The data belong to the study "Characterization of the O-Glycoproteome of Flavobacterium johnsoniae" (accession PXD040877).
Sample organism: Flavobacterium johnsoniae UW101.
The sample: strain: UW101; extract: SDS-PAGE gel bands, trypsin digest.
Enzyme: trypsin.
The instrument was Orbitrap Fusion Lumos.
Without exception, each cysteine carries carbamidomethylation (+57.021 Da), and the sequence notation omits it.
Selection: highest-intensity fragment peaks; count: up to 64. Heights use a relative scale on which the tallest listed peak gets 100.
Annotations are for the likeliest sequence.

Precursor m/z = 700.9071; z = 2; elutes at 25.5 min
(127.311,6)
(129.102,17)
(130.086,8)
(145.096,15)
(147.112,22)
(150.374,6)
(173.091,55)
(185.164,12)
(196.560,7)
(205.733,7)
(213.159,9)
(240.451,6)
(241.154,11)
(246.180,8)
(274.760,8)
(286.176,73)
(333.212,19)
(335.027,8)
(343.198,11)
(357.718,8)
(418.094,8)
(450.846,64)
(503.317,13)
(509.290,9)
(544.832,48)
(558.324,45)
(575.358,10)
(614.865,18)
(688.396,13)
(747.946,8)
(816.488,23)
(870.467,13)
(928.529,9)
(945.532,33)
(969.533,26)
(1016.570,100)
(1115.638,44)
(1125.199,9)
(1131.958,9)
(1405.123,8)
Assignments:
147.112	y1 +K
246.180	y2 +V
333.212	y3 +S
503.317	y5 +AV
688.396	y7 +NA
816.488	y8 +K
945.532	y9 +E
1016.570	y10 +A
1115.638	y11 +V
558.324	y11(2+)
614.865	y12(2+) +I
173.091	b2 +TA
286.176	b3 +I
969.533	b10
129.102	y1-H2O
130.086	y1-NH3
145.096	a2
185.164	internal IV-CO
213.159	internal IV
Peptide candidates:
1. TAIVAEKNAAVSVK	99%
Modified residues: none
Molecular formula: C61H109N17O20
Cleavages seen: 11 of 13
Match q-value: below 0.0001
Source protein: Efflux transporter, RND family, MFP subunit (Fjoh_1267, A5FKH6)
Protein positions: 33-46
Species: Flavobacterium johnsoniae
Measured neutral mass: 1399.800 Da